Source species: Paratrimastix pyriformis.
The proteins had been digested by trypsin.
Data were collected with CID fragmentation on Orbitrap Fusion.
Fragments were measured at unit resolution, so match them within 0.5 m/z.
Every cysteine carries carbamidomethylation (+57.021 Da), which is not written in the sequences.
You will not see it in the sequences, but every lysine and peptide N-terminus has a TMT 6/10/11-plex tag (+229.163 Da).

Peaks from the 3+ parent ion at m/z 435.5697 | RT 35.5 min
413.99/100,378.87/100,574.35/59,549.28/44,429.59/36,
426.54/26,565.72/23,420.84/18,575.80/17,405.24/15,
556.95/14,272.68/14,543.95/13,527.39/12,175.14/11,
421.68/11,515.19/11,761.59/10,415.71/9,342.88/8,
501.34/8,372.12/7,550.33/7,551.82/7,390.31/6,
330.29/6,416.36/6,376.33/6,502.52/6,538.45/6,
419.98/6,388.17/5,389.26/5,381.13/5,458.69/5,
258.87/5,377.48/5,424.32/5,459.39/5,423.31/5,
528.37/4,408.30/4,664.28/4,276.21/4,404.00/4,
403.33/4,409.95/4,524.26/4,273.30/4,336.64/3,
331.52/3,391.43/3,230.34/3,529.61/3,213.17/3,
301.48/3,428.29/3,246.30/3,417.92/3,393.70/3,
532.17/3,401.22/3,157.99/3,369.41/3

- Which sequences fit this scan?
  ASRPDCITR
Probability correct: 0.99

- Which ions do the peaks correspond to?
  175.14 (y1), 272.68 (b3++), 276.21 (y2), 378.87 (b5++), 388.17 (b2), 389.26 (y3), 429.59 (parent-H2O+++), 515.19 (b7++), 527.39 (b3-NH3), 528.37 (b3-NH3 M+1), 549.28 (y4), 550.33 (y4 M+1), 556.95 (b8-H2O++), 565.72 (b8++), 664.28 (y5), 761.59 (y6)

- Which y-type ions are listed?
  y1, y2, y3, y4, y5 and y6.

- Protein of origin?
  Ras-related small GTPase (PAPYR_9381, A0ABQ8UCN6), residues 123 to 131.

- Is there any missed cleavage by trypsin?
  No.